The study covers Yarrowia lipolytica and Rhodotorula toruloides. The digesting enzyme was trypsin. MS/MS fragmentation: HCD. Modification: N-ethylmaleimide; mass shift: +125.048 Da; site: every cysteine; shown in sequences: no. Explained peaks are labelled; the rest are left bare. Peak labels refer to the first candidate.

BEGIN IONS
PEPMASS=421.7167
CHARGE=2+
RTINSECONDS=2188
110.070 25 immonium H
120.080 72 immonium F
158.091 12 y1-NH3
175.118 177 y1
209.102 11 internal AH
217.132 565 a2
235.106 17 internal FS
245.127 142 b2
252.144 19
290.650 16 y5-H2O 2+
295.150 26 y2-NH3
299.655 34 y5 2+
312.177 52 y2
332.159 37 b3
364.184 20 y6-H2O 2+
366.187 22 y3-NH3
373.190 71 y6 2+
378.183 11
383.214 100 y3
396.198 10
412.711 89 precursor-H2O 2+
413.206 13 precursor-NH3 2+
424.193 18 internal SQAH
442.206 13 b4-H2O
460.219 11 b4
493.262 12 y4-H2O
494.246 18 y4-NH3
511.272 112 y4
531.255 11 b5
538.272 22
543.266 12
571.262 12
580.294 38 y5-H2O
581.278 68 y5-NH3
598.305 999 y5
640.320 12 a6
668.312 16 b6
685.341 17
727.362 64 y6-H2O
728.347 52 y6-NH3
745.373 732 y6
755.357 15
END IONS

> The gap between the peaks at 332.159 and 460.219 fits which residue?
With a residue mass of 128.059, glutamine (Q) matches the gap of 128.060.

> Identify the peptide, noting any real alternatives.
PFSQAHR (prob. 99%)

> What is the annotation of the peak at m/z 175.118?
Assignment for m/z 175.118: y1, i.e. the last residue (R), charge 1+.

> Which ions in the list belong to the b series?
b2, b3, b4, b5 and b6.

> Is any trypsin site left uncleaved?
Missed cleavages: none.